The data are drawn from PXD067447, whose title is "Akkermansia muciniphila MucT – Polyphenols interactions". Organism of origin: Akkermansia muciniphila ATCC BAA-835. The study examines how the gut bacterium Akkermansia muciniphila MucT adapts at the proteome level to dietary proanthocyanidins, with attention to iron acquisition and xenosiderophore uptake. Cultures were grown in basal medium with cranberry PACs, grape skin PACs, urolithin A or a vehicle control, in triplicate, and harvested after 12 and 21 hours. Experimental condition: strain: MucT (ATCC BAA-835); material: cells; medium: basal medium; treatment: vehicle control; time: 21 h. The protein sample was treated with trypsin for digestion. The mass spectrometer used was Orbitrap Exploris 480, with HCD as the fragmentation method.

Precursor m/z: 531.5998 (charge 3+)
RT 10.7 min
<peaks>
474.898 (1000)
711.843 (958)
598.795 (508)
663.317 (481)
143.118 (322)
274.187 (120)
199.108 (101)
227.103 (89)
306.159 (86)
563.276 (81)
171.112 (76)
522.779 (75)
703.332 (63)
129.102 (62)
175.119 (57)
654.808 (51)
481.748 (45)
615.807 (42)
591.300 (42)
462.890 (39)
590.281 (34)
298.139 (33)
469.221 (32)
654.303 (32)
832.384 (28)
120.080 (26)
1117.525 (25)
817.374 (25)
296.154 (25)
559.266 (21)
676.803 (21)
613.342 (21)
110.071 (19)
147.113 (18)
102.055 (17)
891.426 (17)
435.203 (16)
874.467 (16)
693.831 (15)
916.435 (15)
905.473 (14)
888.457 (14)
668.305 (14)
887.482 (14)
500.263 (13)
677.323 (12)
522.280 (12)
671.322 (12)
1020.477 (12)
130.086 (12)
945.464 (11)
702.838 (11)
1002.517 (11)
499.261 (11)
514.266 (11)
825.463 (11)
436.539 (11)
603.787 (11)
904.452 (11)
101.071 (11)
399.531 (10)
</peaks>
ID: AVPEAYKQDREMR [near certain, 99%]
PTMs: none; Elemental formula: C67H109N21O22S; Monoisotopic mass: 1591.7777 Da; Explained intensity: 82%; Protein match: Capsular exopolysaccharide family (Amuc_1413, B2UKW3); Species: Akkermansia muciniphila; Precursor neutral mass: 1591.778 Da
Identified fragments: 101.071 (immonium Q), 102.055 (immonium E), 143.118 (a2), 171.112 (b2), 175.119 (y1), 199.108 (int. PE-CO), 227.103 (int. PE), 296.154 (y4^2), 298.139 (int. PEA), 306.159 (y2), 435.203 (y3), 474.898 (y11^3), 481.748 (y7^2), 563.276 (y8^2), 590.281 (y9-NH3^2), 591.300 (y4), 598.795 (y9^2), 654.808 (y10-NH3^2), 663.317 (y10^2), 702.838 (y11-H2O^2), 703.332 (y11-NH3^2), 711.843 (y11^2), 945.464 (y7-NH3)